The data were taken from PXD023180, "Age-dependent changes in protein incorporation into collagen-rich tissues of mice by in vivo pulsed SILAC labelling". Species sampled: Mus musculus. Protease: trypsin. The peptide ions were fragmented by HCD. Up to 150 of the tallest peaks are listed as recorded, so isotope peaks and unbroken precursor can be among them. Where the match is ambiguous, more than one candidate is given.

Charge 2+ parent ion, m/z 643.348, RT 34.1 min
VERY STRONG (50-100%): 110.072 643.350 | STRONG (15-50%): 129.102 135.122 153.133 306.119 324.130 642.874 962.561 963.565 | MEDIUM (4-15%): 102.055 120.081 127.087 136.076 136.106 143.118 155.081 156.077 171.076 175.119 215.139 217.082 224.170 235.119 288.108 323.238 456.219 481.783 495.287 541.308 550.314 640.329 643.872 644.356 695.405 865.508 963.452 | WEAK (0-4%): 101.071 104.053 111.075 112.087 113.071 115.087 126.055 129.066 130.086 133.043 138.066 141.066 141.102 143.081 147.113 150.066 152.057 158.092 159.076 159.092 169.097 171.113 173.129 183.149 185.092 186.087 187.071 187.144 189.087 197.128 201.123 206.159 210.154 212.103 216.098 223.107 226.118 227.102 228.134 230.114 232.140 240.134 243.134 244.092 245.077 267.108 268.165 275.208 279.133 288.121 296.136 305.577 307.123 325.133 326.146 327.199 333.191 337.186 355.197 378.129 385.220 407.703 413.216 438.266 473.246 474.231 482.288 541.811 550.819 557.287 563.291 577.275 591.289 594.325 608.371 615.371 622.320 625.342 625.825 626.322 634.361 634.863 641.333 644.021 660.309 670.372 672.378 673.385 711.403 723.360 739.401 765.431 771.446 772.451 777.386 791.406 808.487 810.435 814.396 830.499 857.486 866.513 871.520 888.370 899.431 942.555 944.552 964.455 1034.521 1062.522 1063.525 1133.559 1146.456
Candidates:
  GEHPGLSIGDVAK(+6.02), 0.99
Modifications: a heavy SILAC label on K13; Formula: C49[13C]6H90N16O19; Matched intensity: 62%; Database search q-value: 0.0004; Protein: High mobility group protein B1 (Hmgb1, P63158)
Annotated peaks:
102.055  imm(E)
110.072  imm(H)
111.075  imm(H) isotope
127.087  PG-CO internal
135.122  y1-H2O
136.106  y1-NH3
143.118  GL-CO internal
153.133  y1
155.081  PG internal
159.076  a2
171.113  GL internal
173.129  LS-CO internal
187.071  b2
201.123  LS internal
206.159  y2-H2O
224.170  y2
235.119  HP internal
267.108  EH internal
268.165  PGL internal
296.136  a3
306.119  b3-H2O
307.123  b3-H2O isotope
323.238  y3
324.130  b3
325.133  b3 isotope
355.197  PGLS internal
438.266  y4
481.783  y10(2+)
482.288  y10(2+) isotope
495.287  y5
541.308  y11-H2O(2+)
541.811  y11-H2O(2+) isotope
550.314  y11(2+)
550.819  y11(2+) isotope
563.291  a6
591.289  b6
608.371  y6
643.350  parent(2+)
660.309  b7-H2O
695.405  y7
791.406  b8
808.487  y8
865.508  y9
866.513  y9 isotope
944.552  y10-H2O
962.561  y10
963.452  b10
963.565  y10 isotope
964.455  b10 isotope
1034.521  a11
1062.522  b11
1063.525  b11 isotope
1133.559  b12